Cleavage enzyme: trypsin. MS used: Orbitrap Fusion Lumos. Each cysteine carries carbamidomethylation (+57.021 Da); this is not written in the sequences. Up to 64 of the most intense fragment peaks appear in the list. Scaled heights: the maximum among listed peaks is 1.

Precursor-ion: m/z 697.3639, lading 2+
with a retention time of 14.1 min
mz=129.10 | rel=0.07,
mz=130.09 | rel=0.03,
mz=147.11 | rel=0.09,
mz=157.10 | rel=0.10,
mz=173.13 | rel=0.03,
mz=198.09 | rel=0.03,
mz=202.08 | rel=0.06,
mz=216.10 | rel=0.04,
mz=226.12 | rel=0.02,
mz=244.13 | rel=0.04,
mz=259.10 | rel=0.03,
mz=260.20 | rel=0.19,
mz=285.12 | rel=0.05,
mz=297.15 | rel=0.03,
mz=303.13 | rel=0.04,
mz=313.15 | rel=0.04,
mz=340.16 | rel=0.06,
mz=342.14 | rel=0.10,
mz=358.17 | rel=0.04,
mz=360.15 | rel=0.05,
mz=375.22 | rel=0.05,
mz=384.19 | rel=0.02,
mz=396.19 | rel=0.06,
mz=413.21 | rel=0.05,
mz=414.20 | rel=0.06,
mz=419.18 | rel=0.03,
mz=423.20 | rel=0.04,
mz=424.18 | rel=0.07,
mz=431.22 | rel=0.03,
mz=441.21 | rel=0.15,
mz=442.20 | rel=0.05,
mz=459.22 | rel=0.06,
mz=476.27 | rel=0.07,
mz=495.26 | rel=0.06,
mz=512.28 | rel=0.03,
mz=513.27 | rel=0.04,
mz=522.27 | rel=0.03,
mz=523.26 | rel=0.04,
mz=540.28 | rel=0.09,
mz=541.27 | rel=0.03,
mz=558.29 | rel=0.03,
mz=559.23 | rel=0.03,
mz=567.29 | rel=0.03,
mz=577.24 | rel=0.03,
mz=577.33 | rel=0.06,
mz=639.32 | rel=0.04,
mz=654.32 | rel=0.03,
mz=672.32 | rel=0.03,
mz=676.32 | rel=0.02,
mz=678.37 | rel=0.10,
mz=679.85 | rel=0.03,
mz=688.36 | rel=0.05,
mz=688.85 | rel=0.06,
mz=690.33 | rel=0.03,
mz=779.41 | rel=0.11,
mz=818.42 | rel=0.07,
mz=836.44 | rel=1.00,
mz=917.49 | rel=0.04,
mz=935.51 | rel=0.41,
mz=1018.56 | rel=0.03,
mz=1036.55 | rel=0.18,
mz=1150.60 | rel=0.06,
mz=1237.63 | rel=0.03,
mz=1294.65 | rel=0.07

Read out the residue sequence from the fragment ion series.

Taking the precursor at m/z 697.3639 with its charge of 2+, we get a neutral mass of 1392.713 Da.

Reading the y ions from the C-terminus, with water plus a proton (19.018) as the start:
y1 147.11: +128.09 = K
y2 260.20: +113.09 = L/I
y3 375.22: +115.02 = D
y4 476.27: +101.05 = T
y6 678.37: +202.10 = perhaps T + T
y7 779.41: +101.04 = T
y8 836.44: +57.03 = G
y9 935.51: +99.07 = V
y10 1036.55: +101.04 = T
y11 1150.60: +114.05 = N
y12 1237.63: +87.03 = S
y13 1294.65: +57.02 = G
From the last y ion up to MH+: 99.07 = V

b series | from N-terminus | start H+ (1.007):
b? 157.10: +156.09 = a gap that could be R, or G + V
b? 244.13: +87.03 = S
b? 358.17: +114.04 = N
b? 459.22: +101.05 = T
b? 558.29: +99.07 = V

From these steps alone: VGSNTVGT[gap 202.10]TDLK. Each L may be isoleucine.

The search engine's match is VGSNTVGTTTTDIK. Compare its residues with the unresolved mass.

TT weighs 202.095, for the gap of 202.10.
Its calculated mass is 1392.710 Da, and the precursor gives 1392.713.

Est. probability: 99%
Peak labels: 147.11 y1, 260.20 y2, 375.22 y3, 476.27 y4, 678.37 y6, 779.41 y7, 836.44 y8, 935.51 y9, 1036.55 y10, 1150.60 y11, 1237.63 y12, 1294.65 y13, 157.10 b2, 244.13 b3, 358.17 b4, 459.22 b5, 558.29 b6, 130.09 y1-17, 818.42 y8-18, 917.49 y9-18, 567.29 y11-17(2+), 639.32 y13-17(2+), 226.12 b3-18, 340.16 b4-18, 441.21 b5-18, 442.20 b5-17, 540.28 b6-18, 129.10 a2, 431.22 a5, 688.36 precursor-18(2+), 688.85 precursor-17(2+), 198.09 NT-18 internal, 202.08 SN internal, 216.10 NT internal, 259.10 GSN internal, 285.12 SNT-18 internal, 303.13 SNT internal, 360.15 GSNT internal, 419.18 TTTD internal